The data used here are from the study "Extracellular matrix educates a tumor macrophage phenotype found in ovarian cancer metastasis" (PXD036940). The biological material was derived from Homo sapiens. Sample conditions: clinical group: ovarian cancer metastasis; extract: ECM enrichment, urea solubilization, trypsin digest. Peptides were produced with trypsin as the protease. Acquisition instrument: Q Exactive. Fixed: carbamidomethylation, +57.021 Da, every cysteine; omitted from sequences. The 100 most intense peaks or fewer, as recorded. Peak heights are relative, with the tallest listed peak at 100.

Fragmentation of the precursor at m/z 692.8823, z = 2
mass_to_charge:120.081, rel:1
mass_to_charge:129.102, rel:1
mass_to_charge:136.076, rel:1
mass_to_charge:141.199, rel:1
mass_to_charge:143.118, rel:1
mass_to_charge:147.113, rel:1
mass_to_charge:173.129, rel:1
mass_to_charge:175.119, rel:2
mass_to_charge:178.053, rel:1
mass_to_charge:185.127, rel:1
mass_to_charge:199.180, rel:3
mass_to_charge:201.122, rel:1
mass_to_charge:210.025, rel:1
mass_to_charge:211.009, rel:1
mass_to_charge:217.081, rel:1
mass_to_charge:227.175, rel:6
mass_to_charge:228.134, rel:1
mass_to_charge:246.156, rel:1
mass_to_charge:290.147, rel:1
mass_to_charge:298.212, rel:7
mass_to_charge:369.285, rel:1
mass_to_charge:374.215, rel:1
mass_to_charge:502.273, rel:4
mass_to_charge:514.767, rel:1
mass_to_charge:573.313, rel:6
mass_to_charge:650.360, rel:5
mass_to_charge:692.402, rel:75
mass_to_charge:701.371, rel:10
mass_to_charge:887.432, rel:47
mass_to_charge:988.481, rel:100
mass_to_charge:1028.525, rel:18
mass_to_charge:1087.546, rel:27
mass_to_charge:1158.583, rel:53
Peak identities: int(VT-CO) at 173.129; y1+ at 175.119; int(LA) at 185.127; a2+ at 199.180; int(VT) at 201.122; b2+ at 227.175; y2+ at 246.156; b3+ at 298.212; y3+ at 374.215; y4+ at 502.273; y5+ at 573.313; y6+ at 701.371; y8+ at 887.432; y9+ at 988.481; y10+ at 1087.546; y11+ at 1158.583
Best hit: LLAVTGEQAQQAR
Estimated confidence: confident, 99%
Calculated mass: 1383.7470 Da; Error: +2.2 ppm; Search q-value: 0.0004; Precursor neutral mass: 1383.750 Da